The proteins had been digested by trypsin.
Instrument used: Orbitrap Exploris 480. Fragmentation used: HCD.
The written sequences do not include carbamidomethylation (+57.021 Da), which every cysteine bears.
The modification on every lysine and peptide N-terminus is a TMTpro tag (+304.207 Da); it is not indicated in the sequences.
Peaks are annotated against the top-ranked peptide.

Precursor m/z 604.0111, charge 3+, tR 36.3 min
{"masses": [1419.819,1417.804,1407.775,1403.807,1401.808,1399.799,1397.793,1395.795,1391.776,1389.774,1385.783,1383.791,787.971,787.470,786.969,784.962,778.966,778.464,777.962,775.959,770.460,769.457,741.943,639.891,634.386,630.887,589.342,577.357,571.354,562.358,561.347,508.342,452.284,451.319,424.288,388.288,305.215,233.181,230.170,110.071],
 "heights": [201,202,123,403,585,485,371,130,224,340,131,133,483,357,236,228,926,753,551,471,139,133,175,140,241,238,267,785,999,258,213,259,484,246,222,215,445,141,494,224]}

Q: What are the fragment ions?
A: y1 at 451.319; y2 at 508.342; b1 at 452.284; b2 at 589.342; y3-H3PO4 at 577.357; y4-H3PO4 at 634.386; y6-H3PO4++ at 562.358; y7-H3PO4++ at 630.887; a1 at 424.288; a2 at 561.347; precursor-H3PO4+++ at 571.354; Imm-H at 110.071; tag ion at 305.215

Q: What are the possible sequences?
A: FHGKGS[Phospho]GK
Estimated probability: 0.99

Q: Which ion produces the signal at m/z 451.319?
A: m/z 451.319 = y1; the last residue (K), charge 1+.